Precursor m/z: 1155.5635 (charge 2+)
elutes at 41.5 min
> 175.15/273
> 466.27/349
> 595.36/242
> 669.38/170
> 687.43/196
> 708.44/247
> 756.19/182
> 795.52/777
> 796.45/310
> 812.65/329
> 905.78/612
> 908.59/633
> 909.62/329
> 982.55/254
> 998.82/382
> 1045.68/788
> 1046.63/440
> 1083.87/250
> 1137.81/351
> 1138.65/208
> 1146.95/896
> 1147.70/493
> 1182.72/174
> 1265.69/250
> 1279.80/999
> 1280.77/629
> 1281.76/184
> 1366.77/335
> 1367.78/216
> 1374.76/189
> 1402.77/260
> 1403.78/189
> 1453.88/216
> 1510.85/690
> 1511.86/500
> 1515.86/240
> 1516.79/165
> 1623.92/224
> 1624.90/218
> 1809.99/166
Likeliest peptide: SGGLGEGELGSSPHHLSLEQYR - 99%
Mods: none | Molecular formula: C98H152N30O35 | Precursor mass error: +3.8 ppm | Intensity explained: 90% | Bond coverage: 16 of 21 | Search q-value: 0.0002 | Protein: Fe2OG dioxygenase domain-containing protein (Tb11.01.2740, Q383I2) | Position in protein: 254-275 | Species: Trypanosoma brucei | Residues the ladder does not order: S1-G2, G3-L4, G5-E6, G7-E8, Q20-Y21
Explained peaks:
> 175.15/273 (y1)
> 466.27/349 (y3)
> 595.36/242 (y4)
> 669.38/170 (b8-H2O)
> 687.43/196 (b8)
> 708.44/247 (y5)
> 756.19/182 (y13^2)
> 795.52/777 (y6)
> 796.45/310 (y6+i)
> 812.65/329 (y14^2)
> 905.78/612 (y16^2)
> 908.59/633 (y7)
> 909.62/329 (y7+i)
> 982.55/254 (?)
> 998.82/382 (y18^2)
> 1045.68/788 (y8)
> 1046.63/440 (y8+i)
> 1083.87/250 (y20^2)
> 1137.81/351 (?)
> 1138.65/208 (?)
> 1146.95/896 (precursor-H2O^2)
> 1147.70/493 (?)
> 1182.72/174 (y9)
> 1265.69/250 (b14)
> 1279.80/999 (y10)
> 1280.77/629 (y10+i)
> 1281.76/184 (?)
> 1366.77/335 (y11)
> 1367.78/216 (y11+i)
> 1374.76/189 (a15)
> 1402.77/260 (b15)
> 1403.78/189 (b15+i)
> 1453.88/216 (y12)
> 1510.85/690 (y13)
> 1511.86/500 (y13+i)
> 1515.86/240 (b16)
> 1516.79/165 (b16+i)
> 1623.92/224 (y14)
> 1624.90/218 (y14+i)
> 1809.99/166 (y16)

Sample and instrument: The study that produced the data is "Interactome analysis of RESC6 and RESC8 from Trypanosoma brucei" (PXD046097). The material is from Trypanosoma brucei. Digested with trypsin. Instrument: Orbitrap Fusion Lumos; fragmentation: HCD. Fragment m/z values are accurate only to about 0.5.